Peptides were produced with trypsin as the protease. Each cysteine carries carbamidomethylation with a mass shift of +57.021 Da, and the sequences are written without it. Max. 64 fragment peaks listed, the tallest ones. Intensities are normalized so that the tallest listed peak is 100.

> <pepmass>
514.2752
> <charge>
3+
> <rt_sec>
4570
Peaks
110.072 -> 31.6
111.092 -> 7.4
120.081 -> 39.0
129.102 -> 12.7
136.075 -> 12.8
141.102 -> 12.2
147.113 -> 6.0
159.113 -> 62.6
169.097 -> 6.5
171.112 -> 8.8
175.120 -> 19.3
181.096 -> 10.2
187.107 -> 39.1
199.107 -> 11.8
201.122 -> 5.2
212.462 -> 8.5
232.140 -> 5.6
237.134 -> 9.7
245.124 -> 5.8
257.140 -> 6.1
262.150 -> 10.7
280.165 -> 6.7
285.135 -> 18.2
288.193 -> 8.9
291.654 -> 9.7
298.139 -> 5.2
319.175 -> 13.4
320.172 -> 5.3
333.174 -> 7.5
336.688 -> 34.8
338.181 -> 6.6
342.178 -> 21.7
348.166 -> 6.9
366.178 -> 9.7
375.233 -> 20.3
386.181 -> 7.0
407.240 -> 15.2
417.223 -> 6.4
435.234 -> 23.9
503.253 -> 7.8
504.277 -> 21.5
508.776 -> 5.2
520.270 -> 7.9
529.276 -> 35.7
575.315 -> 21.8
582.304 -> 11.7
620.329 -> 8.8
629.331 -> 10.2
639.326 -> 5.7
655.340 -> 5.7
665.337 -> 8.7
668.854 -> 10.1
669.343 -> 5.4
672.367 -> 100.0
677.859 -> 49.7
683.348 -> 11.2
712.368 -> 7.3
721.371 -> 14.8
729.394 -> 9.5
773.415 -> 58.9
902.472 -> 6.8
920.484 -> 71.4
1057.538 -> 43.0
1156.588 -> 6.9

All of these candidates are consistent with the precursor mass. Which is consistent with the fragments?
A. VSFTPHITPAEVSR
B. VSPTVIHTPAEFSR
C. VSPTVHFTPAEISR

Answer: C
b and y ions that find a matching peak: 6 for A, 9 for B and 16 for C.

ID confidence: confident
What each peak is:
m/z 175.120: y1
m/z 262.150: y2
m/z 375.233: y3
m/z 504.277: y4
m/z 575.315: y5
m/z 672.367: y6
m/z 336.688: y6^2
m/z 773.415: y7
m/z 920.484: y8
m/z 1057.538: y9
m/z 529.276: y9^2
m/z 629.331: y11^2
m/z 677.859: y12^2
m/z 721.371: y13^2
m/z 187.107: b2
m/z 435.234: b8^2
m/z 245.124: y2-NH3
m/z 655.340: y6-NH3
m/z 902.472: y8-H2O
m/z 520.270: y9-H2O^2
m/z 620.329: y11-H2O^2
m/z 668.854: y12-H2O^2
m/z 669.343: y12-NH3^2
m/z 712.368: y13-H2O^2
m/z 169.097: b2-H2O
m/z 159.113: a2
m/z 171.112: PT-CO internal
m/z 181.096: PT-H2O internal
m/z 199.107: PT internal
m/z 201.122: TV internal
m/z 237.134: VH internal
m/z 257.140: HF-CO internal
m/z 285.135: HF internal
m/z 298.139: PAE internal
m/z 320.172: TVH-H2O internal
m/z 338.181: TVH internal
m/z 386.181: HFT internal
m/z 582.304: PTVHF internal
m/z 683.348: PTVHFT internal
m/z 110.072: H immonium
m/z 120.081: F immonium